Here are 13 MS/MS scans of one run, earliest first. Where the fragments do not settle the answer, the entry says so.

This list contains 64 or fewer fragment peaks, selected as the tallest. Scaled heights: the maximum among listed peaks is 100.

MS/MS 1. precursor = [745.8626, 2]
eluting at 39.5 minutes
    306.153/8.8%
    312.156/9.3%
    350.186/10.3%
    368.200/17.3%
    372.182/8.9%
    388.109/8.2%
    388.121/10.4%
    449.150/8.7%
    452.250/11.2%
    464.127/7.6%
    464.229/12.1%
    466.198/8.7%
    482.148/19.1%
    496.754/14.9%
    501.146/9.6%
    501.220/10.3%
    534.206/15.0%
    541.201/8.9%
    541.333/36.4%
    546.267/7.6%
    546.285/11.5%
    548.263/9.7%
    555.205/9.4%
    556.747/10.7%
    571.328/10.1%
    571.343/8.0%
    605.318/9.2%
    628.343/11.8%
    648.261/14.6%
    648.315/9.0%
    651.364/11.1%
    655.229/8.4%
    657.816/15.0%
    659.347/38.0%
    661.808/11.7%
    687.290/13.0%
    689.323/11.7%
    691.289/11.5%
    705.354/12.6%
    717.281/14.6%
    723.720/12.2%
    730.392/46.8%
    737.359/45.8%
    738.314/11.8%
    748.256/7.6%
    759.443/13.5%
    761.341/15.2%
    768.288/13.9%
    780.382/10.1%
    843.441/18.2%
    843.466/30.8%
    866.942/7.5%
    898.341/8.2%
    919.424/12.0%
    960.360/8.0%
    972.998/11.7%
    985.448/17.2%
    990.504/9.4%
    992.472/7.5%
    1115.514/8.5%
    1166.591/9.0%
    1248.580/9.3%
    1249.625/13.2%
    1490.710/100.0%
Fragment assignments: 730.392 (y6); 737.359 (precursor-NH3^2+); 659.347 (y5); 843.466 (y7); 761.341 (b6); 648.261 (b5); 689.323 (y11^2+); 501.220 (b4); 990.504 (y8); 1248.580 (y10); 372.182 (b3); 546.267 (y4)
Shortlist:
- IEEEM[+15.9949]LALQNER: 99%
Protein: Serine/threonine-protein kinase TAO1 (TAOK1, Q7L7X3); Order taken from the database: Q9-R12

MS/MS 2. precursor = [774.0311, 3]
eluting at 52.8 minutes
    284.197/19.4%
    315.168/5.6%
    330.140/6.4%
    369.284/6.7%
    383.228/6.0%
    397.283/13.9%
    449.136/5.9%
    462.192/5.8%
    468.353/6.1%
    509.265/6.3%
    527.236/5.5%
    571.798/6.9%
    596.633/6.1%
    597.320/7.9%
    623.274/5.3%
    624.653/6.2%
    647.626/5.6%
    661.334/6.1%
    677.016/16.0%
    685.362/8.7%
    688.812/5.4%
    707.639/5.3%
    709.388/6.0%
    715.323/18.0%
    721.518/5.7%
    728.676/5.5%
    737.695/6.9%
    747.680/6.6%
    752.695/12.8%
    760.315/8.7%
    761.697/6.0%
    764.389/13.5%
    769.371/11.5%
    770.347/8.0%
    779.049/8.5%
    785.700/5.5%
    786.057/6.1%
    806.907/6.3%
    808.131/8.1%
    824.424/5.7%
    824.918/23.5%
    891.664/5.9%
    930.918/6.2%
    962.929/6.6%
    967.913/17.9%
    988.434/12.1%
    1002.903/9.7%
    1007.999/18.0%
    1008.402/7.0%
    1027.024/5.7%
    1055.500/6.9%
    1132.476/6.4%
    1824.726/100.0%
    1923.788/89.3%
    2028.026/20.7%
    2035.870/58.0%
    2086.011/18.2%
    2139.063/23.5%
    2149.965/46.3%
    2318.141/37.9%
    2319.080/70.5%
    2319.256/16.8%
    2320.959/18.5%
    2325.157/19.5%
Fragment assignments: 1824.726 (y16); 1923.788 (y17); 2149.965 (y19); 284.197 (b3); 715.323 (y6); 397.283 (b4); 752.695 (precursor-CH4SO^3+); 449.136 (int(DDM[+15.9949]A)); 315.168 (y3-H2O); 688.812 (y12^2+)
Shortlist:
- VAILVDDM[+15.9949]ADTC[+71.0371]GTIC[+71.0371]HAADK: 90%
Order taken from the database: V1-A2, D6-A9, D10-I15, C16-K21

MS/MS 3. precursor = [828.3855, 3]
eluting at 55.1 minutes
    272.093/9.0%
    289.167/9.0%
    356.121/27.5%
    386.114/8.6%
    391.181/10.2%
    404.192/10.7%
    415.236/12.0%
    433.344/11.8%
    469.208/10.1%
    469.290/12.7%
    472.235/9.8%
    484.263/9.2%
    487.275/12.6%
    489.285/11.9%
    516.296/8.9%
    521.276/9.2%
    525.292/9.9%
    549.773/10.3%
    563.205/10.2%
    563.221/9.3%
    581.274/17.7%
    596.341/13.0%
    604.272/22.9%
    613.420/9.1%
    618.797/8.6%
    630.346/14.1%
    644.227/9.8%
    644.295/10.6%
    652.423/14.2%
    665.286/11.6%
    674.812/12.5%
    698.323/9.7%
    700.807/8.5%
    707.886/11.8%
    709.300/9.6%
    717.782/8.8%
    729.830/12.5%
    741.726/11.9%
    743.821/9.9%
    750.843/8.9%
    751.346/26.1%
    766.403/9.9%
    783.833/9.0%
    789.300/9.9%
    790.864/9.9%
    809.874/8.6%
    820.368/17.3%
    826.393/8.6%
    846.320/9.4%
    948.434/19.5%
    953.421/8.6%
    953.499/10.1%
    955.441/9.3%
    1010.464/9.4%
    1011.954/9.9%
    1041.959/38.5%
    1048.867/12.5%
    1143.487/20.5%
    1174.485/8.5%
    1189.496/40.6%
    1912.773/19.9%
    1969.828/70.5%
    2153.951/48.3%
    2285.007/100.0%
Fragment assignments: 2285.007 (y21); 1969.828 (y18); 2153.951 (y20); 1041.959 (y19^2+); 1912.773 (y17); 415.236 (int(VMAL)); 489.285 (y4); 549.773 (y10^2+); 472.235 (y9-H2O^2+)
Shortlist:
- VVMALGDYM[+15.9949]GASC[+71.0371]HAC[+71.0371]IGGTNVR: 90%
Protein: Eukaryotic initiation factor 4A-I (EIF4A1, P60842); Order taken from the database: D7-C13, H14-G19, T20-R23

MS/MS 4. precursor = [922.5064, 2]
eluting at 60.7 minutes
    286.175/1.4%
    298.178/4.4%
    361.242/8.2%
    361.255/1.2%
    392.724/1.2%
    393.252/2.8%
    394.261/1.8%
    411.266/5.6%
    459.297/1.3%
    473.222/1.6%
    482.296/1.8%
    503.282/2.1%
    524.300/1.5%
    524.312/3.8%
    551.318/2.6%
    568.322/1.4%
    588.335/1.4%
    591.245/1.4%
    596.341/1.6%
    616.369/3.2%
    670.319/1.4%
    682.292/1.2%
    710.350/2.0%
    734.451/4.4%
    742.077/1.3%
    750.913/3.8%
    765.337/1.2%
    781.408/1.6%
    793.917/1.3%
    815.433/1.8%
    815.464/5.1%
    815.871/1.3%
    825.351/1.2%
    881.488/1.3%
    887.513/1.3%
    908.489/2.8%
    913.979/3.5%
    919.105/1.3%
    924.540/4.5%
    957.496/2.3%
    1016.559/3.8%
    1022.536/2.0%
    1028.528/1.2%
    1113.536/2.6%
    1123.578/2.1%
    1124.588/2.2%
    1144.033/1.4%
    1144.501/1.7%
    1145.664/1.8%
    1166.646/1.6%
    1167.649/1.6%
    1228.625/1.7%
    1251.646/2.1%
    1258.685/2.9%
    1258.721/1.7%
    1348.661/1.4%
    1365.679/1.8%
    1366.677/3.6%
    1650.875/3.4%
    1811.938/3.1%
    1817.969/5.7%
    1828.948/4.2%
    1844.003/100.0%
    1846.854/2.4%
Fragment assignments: 1016.559 (y9); 750.913 (y13^2+); 913.979 (precursor-NH3^2+); 616.369 (y5); 1258.685 (y11); 957.496 (b8); 503.282 (y4); 815.433 (y14^2+); 1228.625 (b11); 473.222 (b4); 887.513 (y8); 1028.528 (b9)
Shortlist:
- LTEELNKEATVIQDLK: 90%
Protein: Early endosome antigen 1 (EEA1, Q15075); Order taken from the database: L1-T2, N6-K7, T10-V11, Q13-K16

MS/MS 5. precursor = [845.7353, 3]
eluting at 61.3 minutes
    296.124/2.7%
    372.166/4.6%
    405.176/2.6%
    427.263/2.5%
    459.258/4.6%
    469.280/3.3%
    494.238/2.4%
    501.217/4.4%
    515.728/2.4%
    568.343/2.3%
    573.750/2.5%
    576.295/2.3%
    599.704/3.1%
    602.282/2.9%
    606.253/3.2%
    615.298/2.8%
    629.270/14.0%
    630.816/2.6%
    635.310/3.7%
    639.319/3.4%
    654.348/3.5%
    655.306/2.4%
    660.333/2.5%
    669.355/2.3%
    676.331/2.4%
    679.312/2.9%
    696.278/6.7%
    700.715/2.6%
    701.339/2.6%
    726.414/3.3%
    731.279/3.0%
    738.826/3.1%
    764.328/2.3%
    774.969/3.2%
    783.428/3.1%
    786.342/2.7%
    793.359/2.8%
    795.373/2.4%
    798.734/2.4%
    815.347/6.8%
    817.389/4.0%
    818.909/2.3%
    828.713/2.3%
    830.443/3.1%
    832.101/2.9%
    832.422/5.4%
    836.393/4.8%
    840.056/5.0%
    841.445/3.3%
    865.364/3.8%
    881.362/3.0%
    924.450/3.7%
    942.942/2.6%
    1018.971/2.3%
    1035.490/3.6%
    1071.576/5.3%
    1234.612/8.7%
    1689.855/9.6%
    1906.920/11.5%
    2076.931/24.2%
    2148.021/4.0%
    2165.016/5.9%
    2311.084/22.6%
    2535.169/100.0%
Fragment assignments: 2535.169 (precursor); 2076.931 (b17); 2311.084 (y19); 629.270 (b5); 1906.920 (y16); 815.347 (b6); 832.422 (y14^2+); 840.056 (precursor-NH3^3+); 459.258 (y4); 372.166 (b3); 501.217 (b4); 738.826 (b12^2+); 405.176 (int(FEQ))
Shortlist:
- SHFEQWGTLTDC[+71.0371]VVMRDPNTK: 90%
Order taken from the database: S1-H2, T8-C12, V13-D17, P18-K21

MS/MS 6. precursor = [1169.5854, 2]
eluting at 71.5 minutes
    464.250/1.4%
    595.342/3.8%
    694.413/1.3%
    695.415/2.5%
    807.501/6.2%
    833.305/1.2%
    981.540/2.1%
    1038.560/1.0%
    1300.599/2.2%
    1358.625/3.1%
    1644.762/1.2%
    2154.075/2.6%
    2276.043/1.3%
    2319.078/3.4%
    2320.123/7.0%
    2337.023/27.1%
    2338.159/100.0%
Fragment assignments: 2338.159 (precursor); 807.501 (b8); 595.342 (b6); 2154.075 (y21); 1300.599 (y13); 981.540 (b9); 464.250 (b5-H2O); 694.413 (b7); 1644.762 (y16); 1038.560 (b10)
Shortlist:
- SPPTVLVIC[+71.0371]GPGNNGGDGLVC[+71.0371]AR: 90%
Protein: NAD(P)H-hydrate epimerase (NAXE, Q8NCW5); Order taken from the database: S1-P2, P3-L6, P11-R23

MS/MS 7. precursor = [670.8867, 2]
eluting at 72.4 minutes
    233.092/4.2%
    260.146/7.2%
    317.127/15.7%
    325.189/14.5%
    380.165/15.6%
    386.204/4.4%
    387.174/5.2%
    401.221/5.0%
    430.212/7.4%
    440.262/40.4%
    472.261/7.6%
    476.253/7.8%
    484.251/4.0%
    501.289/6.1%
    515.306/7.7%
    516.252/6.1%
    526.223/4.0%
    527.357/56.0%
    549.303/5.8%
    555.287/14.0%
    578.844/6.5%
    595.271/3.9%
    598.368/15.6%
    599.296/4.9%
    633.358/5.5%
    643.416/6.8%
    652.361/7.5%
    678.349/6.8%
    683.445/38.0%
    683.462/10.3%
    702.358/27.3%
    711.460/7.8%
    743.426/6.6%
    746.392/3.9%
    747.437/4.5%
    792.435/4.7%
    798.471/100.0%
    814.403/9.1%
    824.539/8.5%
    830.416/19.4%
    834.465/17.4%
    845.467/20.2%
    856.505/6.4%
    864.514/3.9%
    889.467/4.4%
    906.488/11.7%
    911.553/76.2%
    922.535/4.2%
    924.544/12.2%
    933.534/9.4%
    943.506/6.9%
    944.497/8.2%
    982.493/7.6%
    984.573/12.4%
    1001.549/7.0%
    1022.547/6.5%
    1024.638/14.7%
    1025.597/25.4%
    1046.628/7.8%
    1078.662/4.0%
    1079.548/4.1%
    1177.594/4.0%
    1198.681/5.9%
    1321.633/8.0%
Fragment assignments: 798.471 (y8); 911.553 (y9); 527.357 (y5); 683.445 (y7); 317.127 (b3); 1024.638 (y10); 814.403 (b8); 472.261 (int(AC[+71.0371]LL)); 430.212 (b4); 1198.681 (y11); 401.221 (int(C[+71.0371]LL))
Shortlist:
- AAC[+71.0371]LLDGVPVALK: 99%
Protein: Serine/threonine-protein kinase Nek7 (NEK7, Q8TDX7); Order taken from the database: G7-V8, P9-K13

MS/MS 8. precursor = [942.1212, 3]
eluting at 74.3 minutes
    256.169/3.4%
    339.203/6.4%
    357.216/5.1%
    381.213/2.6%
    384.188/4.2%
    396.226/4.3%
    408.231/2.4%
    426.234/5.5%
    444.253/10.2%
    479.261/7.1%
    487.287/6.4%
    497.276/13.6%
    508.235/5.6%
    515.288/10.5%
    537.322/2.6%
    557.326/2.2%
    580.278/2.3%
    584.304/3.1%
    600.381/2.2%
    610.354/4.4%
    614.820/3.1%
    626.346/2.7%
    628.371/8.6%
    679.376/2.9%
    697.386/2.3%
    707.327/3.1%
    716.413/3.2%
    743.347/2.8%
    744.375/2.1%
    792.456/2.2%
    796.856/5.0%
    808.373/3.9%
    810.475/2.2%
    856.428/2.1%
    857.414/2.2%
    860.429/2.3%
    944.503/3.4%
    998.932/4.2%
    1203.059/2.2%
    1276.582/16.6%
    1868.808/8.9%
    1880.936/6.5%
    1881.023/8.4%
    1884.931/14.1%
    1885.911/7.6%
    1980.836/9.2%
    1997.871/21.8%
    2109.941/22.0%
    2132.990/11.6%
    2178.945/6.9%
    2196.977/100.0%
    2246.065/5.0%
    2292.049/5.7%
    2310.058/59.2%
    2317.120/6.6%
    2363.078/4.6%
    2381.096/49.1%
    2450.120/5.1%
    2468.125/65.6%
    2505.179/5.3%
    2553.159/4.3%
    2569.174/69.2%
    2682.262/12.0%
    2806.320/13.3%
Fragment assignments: 2196.977 (y17); 2569.174 (y21); 2468.125 (y20); 2310.058 (y18); 2381.096 (y19); 2109.941 (y16); 1276.582 (y21-NH3^2+); 497.276 (b6-H2O); 2682.262 (y22); 2132.990 (y17-CH4SO); 515.288 (b6); 444.253 (b5); 1868.808 (y14); 628.371 (b7); 2178.945 (y17-H2O); 2317.120 (b21); 487.287 (a6); 339.203 (b4-H2O); 2292.049 (y18-H2O); 508.235 (y3); 426.234 (b5-H2O); 2505.179 (y21-CH4SO); 357.216 (b4); 2450.120 (y20-H2O); 2246.065 (b20); 2363.078 (y19-H2O); 610.354 (b7-H2O); 998.932 (y15^2+); 808.373 (y6); 256.169 (b3); 707.327 (y5); 697.386 (b8-H2O); 810.475 (b9-H2O); 744.375 (y6-CH4SO)
Shortlist:
- AALTSALSIQNYHLEC[+71.0371]TETQAWM[+15.9949]R: 99%
Protein: Spectrin beta chain, non-erythrocytic 2 (SPTBN2, O15020); Order taken from the database: N11-E18, W22-R24

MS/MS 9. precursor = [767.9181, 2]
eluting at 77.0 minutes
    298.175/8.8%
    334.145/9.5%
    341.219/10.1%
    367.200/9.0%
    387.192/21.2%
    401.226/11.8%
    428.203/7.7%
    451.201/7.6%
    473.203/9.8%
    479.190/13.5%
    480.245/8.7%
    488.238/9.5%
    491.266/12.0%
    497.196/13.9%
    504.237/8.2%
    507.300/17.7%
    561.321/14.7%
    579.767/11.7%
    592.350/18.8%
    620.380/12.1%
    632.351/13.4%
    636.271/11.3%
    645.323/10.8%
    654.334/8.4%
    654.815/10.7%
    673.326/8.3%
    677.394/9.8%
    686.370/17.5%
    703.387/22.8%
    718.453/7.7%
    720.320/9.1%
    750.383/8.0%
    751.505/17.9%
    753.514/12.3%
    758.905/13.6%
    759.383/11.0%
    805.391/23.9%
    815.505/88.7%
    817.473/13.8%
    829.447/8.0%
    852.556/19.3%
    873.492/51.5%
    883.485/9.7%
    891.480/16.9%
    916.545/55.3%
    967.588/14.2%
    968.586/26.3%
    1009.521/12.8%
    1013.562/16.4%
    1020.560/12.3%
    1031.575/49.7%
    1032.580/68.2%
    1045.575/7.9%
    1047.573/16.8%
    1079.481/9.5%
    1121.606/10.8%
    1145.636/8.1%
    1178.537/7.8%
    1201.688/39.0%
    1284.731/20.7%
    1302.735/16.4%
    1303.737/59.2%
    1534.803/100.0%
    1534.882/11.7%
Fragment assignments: 815.505 (y7); 916.545 (y8); 1031.575 (y9); 1201.688 (y11); 1284.731 (y12-H2O); 852.556 (y8-CH4SO); 592.350 (y11-H2O^2+); 751.505 (y7-CH4SO); 1013.562 (y9-H2O); 1302.735 (y12); 967.588 (y9-CH4SO); 758.905 (precursor-H2O^2+); 334.145 (b3); 720.320 (b7); 298.175 (int(TPV)); 718.453 (y6)
Shortlist:
- TMTGLDTPVLM[+15.9949]VIK: 90%
Protein: Oxidation resistance protein 1 (OXR1, Q8N573); Order taken from the database: T1-M2, G4-L5, V9-K14

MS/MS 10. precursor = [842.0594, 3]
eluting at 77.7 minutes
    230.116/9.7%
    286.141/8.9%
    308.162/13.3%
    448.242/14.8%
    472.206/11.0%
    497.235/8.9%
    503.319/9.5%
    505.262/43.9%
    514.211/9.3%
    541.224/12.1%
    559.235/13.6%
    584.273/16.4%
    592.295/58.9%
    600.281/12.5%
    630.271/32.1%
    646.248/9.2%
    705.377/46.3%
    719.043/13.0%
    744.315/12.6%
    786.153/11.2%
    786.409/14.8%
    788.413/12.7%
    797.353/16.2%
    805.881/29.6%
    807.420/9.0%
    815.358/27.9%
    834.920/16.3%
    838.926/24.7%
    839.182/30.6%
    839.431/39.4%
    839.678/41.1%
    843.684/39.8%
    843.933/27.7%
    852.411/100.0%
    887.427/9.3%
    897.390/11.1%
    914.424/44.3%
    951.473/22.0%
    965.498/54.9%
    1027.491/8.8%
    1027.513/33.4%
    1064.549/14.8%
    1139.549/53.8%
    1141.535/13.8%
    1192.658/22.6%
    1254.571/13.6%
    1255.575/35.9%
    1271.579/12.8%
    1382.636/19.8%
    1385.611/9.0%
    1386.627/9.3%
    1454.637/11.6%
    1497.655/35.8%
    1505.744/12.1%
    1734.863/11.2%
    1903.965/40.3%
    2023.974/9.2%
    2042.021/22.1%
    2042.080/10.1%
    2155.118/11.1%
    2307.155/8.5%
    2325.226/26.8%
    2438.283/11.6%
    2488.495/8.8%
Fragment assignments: 852.411 (y8); 592.295 (y6); 965.498 (y9); 1139.549 (y10); 705.377 (y7); 914.424 (b10); 505.262 (y5); 1497.655 (y14); 1027.513 (b11); 630.271 (b7); 805.881 (y15^2+); 815.358 (b9); 1382.636 (y13); 797.353 (b9-H2O); 448.242 (y4); 559.235 (b6); 1254.571 (y11); 788.413 (y8-CH4SO); 744.315 (b8); 541.224 (b6-H2O); 897.390 (b10-NH3); 230.116 (a3); 1385.611 (b15); 286.141 (int(DVA))
Shortlist:
- AEGSDVANAVLDGADC[+71.0371]IM[+15.9949]LSGETAK: 99%
Protein: Pyruvate kinase PKM (PKM, P14618); Order taken from the database: A1-V6, G13-A14, E22-K25

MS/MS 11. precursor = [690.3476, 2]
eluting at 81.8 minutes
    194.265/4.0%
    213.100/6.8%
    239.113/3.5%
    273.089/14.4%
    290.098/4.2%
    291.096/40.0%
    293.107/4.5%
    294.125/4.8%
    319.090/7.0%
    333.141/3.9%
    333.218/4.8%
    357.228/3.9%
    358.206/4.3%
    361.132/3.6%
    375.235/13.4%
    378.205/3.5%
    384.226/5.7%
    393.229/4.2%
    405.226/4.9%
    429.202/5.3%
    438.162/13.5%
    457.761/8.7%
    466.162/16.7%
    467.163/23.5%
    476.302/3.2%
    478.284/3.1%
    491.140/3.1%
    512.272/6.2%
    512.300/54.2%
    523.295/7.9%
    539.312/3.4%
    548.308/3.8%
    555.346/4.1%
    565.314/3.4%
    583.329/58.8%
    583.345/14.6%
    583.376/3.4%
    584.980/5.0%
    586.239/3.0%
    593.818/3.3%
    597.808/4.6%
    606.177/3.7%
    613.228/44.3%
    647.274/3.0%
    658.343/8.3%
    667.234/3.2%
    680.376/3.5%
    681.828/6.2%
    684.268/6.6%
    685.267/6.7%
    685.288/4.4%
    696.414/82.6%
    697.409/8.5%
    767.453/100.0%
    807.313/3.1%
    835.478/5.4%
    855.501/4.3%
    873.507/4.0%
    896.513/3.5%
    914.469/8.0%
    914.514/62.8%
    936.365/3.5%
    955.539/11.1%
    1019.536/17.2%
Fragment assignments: 1019.536 (y9); 658.343 (precursor-CH4SO^2+); 681.828 (precursor-NH3^2+); 555.346 (y5-H2O); 333.141 (a2); 361.132 (b2); 936.365 (b7); 807.313 (b6)
Shortlist:
- C[+71.0371]WM[+15.9949]DALELALK: 90%
Protein: Oxysterol-binding protein-related protein 8 (OSBPL8, Q9BZF1); Order taken from the database: C1-W2, M3-L6, L8-K11

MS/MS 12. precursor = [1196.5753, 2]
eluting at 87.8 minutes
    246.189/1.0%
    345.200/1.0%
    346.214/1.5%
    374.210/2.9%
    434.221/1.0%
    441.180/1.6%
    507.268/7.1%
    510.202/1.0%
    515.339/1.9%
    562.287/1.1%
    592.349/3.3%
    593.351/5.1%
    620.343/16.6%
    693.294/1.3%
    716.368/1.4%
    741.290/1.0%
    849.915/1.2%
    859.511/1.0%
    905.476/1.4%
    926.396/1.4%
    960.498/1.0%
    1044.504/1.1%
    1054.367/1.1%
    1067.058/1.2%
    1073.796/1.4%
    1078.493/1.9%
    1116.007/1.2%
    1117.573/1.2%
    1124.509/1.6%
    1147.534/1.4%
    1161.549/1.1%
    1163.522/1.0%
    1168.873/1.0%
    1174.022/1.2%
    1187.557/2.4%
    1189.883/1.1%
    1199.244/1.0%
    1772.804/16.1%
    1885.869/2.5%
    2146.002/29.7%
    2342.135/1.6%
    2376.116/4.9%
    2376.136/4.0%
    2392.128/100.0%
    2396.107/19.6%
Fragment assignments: 2392.128 (precursor); 2146.002 (y18); 620.343 (b5); 1772.804 (y15); 507.268 (b4); 592.349 (a5); 374.210 (int(PYI)); 1885.869 (y16); 1187.557 (precursor-H2O^2+); 693.294 (y5); 960.498 (b8)
Shortlist:
- VFPYIPWGPDVNNTVC[+71.0371]TNER: 90%
Protein: Mitochondrial Rho GTPase 1 (RHOT1, Q8IXI2); Order taken from the database: V1-F2, P3-Y4, P6-G8, P9-V15, C16-R20

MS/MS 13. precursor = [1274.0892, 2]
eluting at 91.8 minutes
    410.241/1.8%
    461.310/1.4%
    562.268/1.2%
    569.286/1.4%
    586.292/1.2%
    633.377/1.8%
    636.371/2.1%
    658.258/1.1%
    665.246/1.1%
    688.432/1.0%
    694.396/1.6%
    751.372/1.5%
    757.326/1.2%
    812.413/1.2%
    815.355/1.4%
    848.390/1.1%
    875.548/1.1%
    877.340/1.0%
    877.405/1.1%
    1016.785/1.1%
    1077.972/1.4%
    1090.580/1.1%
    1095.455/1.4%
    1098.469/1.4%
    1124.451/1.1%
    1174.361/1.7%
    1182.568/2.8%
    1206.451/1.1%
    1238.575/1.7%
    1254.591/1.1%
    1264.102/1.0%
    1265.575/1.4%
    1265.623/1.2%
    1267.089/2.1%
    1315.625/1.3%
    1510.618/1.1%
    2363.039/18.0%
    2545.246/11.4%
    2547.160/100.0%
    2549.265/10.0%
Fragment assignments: 2547.160 (precursor); 2363.039 (y21); 410.241 (b5); 1238.575 (y22^2+); 1265.575 (precursor-NH3^2+); 688.432 (y6)
Shortlist:
- AIPAGC[+71.0371]GDEEEEEEESILDTVLK: 60%

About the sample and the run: Material from Homo sapiens was analysed. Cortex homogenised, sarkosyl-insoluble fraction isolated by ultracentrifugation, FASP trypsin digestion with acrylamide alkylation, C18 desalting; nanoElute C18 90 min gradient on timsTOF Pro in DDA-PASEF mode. Recorded for this sample: material: cerebral cortex; clinical group: chronic traumatic encephalopathy; extract: sarkosyl-insoluble fraction. Digestion protease: trypsin. Instrument = timsTOF Pro.